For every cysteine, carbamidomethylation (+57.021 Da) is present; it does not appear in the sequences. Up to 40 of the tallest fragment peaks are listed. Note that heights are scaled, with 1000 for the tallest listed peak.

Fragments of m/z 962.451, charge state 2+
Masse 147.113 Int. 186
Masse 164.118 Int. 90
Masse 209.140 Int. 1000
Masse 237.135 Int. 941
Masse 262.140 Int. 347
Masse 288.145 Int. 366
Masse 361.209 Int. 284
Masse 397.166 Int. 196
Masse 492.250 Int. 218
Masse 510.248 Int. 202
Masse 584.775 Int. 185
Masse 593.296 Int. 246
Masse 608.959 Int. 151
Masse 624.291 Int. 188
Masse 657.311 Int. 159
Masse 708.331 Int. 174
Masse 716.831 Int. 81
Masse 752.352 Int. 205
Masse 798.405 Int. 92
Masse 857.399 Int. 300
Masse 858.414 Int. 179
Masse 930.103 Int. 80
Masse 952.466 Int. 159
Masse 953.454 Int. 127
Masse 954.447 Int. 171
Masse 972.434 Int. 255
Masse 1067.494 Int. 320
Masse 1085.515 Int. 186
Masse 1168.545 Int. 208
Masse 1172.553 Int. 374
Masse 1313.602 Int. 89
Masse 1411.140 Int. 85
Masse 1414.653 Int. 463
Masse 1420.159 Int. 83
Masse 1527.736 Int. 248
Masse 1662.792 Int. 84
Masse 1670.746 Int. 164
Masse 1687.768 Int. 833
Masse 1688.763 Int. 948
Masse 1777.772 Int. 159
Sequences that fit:
- HVCLNQSIDTYTMVDK - 99%
PTMs: only the fixed ones
Molecular formula: C81H130N22O28S2
Residues the ladder does not order: H1-V2
Matched peaks: y_1 at 147.113; a_2 at 209.140; b_2 at 237.135; y_2 at 262.140; y_3 at 361.209; b_3 at 397.166; y_4 at 492.250; b_4 at 510.248; b_10++ at 584.775; y_5 at 593.296; b_5 at 624.291; b_12++ at 716.831; b_6 at 752.352; y_7 at 857.399; b_8 at 952.466; precursor-H2O++ at 953.454; y_8 at 972.434; b_9 at 1067.494; y_9 at 1085.515; b_10 at 1168.545; y_10 at 1172.553; b_11-H2O at 1313.602; y_12 at 1414.653; y_13 at 1527.736; y_14-NH3 at 1670.746; y_14 at 1687.768; y_14 M+1 at 1688.763; b_15 at 1777.772

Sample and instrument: Sample from Homo sapiens. Recorded for this sample: strain: U2OS; treatment: hydroxyurea; time: 24 h; extract: His10-SUMO-2 conjugate purification (denaturing). The peptides result from digestion with trypsin. MS/MS fragmentation: HCD.